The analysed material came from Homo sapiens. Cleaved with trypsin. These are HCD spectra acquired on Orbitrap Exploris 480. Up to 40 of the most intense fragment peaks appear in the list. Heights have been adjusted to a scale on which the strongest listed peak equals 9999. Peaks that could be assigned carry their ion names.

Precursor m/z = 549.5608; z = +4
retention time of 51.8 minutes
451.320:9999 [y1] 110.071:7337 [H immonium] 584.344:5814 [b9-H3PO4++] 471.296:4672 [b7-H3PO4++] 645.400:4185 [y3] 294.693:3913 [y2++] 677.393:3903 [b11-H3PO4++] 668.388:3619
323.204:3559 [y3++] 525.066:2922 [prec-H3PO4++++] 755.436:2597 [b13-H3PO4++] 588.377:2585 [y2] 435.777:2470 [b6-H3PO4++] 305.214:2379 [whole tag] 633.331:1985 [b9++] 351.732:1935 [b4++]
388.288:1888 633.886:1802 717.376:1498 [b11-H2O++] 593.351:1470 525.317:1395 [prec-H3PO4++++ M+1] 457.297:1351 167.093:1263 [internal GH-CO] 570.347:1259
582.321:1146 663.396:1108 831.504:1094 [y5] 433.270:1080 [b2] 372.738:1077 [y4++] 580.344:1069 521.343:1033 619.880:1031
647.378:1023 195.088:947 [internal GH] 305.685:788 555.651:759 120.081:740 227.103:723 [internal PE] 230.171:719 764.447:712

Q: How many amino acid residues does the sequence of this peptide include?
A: 15 residues.

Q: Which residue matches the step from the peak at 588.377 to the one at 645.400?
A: The spacing of 57.023 matches glycine (G), whose residue mass is 57.021.

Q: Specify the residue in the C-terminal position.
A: K, lysine.

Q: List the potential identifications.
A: (+304.21)-AGLRVS(+79.97)APEVSVGHK(+304.21), 99%

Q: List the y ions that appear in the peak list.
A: y1, y2, y3, y4 and y5.

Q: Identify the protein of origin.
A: Neuroblast differentiation-associated protein AHNAK (AHNAK, Q09666), residues 327 to 341.